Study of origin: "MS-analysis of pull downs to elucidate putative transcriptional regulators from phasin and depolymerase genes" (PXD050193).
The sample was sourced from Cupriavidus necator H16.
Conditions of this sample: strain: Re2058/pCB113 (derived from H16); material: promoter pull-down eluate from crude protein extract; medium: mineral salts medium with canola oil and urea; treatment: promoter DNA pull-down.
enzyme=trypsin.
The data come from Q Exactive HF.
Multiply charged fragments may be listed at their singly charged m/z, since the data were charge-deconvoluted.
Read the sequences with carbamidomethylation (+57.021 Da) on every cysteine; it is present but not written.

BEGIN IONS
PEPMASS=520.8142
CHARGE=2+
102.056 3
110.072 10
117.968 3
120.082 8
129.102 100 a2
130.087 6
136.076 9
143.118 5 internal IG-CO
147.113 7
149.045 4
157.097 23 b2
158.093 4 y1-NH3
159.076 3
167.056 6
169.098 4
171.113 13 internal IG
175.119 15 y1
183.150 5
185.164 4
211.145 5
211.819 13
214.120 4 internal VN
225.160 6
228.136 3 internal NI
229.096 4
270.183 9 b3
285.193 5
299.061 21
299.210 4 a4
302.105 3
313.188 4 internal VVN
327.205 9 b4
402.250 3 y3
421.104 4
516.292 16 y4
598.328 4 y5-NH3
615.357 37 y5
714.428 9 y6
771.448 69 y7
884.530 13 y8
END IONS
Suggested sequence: GVIGVVNNIR - 99%
Molecular formula: C45H81N15O13
Precursor mass error: +0.0 ppm
Bond coverage: 7 of 9
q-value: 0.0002
Protein: BON domain-containing protein (osmY2, Q0KA55)
Protein's organism: Cupriavidus necator
Order not fixed by the main ion series: G1-V2, N8-I9